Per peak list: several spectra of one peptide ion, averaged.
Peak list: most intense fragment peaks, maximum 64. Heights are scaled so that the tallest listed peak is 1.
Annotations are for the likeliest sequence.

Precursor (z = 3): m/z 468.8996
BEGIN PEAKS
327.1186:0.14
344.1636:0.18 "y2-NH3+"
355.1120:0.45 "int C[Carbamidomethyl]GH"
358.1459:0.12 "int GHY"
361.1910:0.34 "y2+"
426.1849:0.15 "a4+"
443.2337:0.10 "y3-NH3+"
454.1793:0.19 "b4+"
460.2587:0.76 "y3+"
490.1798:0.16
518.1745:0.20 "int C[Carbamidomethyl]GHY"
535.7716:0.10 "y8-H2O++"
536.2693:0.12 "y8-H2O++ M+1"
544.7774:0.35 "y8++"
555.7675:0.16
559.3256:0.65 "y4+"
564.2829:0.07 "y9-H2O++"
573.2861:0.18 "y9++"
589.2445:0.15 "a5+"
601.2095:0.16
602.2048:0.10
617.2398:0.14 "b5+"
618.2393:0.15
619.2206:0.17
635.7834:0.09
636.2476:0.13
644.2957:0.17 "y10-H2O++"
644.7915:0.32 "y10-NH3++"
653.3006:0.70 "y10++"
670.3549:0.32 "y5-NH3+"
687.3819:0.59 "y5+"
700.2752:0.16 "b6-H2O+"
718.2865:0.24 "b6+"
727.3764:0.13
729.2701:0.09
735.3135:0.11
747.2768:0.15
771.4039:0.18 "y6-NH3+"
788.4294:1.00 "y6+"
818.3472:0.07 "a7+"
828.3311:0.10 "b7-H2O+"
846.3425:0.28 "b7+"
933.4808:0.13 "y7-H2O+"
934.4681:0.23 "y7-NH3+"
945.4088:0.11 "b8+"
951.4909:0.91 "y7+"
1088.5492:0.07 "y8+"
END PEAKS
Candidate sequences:
#1 VC[Carbamidomethyl]GHYTQVVWR | almost certain
PTMs: carbamidomethylation on C2
Molecular formula: C63H93N19O16S
Bonds covered: 9 of 10
Organism: Zea mays
Residues whose order the peaks leave open: W10-R11

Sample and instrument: The sample derives from Zea mays. How were the ions fragmented? By CID.